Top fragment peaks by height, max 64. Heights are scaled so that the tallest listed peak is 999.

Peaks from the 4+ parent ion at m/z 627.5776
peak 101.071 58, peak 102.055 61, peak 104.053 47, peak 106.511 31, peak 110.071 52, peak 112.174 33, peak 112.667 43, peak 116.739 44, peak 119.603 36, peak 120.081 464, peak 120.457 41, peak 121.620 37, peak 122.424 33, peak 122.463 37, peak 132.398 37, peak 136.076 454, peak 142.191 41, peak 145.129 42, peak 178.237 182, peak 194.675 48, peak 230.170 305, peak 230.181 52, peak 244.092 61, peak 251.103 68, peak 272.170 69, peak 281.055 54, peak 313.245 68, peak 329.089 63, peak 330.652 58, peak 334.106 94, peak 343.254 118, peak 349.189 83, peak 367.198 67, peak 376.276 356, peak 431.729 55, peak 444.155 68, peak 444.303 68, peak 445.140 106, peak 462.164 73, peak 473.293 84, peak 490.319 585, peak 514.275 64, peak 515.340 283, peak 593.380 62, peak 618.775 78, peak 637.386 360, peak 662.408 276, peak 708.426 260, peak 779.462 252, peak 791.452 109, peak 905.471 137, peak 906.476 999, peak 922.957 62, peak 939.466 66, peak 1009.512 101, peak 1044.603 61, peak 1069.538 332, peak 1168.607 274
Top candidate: (tmt)-ITAFEDYVQSMDVAAFNK(tmt)
Chance of being right: 0.99
Modified residues: a TMT 6/10/11-plex tag on the N-terminus and a TMT 6/10/11-plex tag on K18
Formula: C108[13C]8H177N23[15N]2O34S
Calculated monoisotopic mass: 2506.2820 Da
Error: -0.3 ppm
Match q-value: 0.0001
Source protein: Elongation factor 1-beta (EEF1B2, A0ABI7ZC41)
Location: 207-224
Organism: Felis catus
Observed mass: 2506.281 Da
Stretches of unproven order: Q9-V13
Labelled peaks: y1 (376.276), y2 (490.319), y3 (637.386), y4 (708.426), y5 (779.462), b1 (343.254), b2 (444.303), b3 (515.340), b4 (662.408), b5 (791.452), b6 (906.476), b7 (1069.538), b8 (1168.607), y2-NH3 (473.293), internal SMD (334.106), internal QSMD (462.164), imm. Q (101.071), imm. E (102.055), imm. M (104.053), imm. F (120.081), imm. Y (136.076), intact tag (230.170)

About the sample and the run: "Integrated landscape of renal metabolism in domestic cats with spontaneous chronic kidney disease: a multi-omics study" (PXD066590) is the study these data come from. The sample analysed here came from Felis catus. Recorded for this sample: material: kidney medulla. Peptides were produced with trypsin as the protease. Instrument | Orbitrap Fusion Lumos.